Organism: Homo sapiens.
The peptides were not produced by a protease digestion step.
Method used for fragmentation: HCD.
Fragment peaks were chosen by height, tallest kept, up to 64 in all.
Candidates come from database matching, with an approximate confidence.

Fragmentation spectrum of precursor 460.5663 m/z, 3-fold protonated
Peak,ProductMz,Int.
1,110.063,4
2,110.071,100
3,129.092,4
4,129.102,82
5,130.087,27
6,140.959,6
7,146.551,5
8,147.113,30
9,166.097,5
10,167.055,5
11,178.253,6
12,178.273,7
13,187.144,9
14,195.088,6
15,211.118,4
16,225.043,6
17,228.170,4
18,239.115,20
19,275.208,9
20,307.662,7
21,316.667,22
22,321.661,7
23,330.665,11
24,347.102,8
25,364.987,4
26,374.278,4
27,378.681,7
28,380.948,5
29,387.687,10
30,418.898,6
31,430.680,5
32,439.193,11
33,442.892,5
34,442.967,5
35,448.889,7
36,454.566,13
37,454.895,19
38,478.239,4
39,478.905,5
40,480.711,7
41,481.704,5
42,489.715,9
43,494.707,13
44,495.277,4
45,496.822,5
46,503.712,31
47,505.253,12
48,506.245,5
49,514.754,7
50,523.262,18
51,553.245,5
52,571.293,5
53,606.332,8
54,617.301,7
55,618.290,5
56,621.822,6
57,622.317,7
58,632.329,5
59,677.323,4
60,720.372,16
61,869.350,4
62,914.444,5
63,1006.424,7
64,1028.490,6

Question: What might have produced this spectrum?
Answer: HTINGHNCEVKK (99%)

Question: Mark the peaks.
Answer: 110.071 [Imm-H], 129.102 [y1-H2O], 503.712 [b9++], 147.113 [y1], 130.087 [y1-NH3], 239.115 [b2], 454.895 [precursor-NH3+++], 523.262 [b5], 720.372 [y6], 454.566 [precursor-H2O+++], 494.707 [b9-H2O++], 505.253 [b5-H2O], 439.193 [b8++], 330.665 [b6++], 387.687 [b7++], 275.208 [y2], 347.102 [internal NCE], 606.332 [y5], 617.301 [b11++], 514.754 [y9++], 1006.424 [b9], 378.681 [b7-H2O++], 321.661 [b6-H2O++], 195.088 [internal GH], 1028.490 [y9], 621.822 [y11++], 571.293 [y10++], 430.680 [b8-NH3++], 914.444 [y8], 553.245 [b10++], 506.245 [b5-NH3], 228.170 [internal VK], 374.278 [y3], 211.118 [a2]

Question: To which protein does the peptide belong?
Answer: Heterogeneous nuclear ribonucleoprotein A3 (HNRNPA3, P51991), residues 189 to 200.

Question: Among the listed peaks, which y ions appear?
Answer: y1, y2, y3, y5, y6, y8, y9, y10 and y11.

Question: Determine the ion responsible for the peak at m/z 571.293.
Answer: The signal at m/z 571.293 is annotated y10++: the last 10 residues (INGHNCEVKK), charge 2+.

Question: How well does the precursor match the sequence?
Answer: The error is -0.4 ppm relative to the theoretical m/z of 460.5665.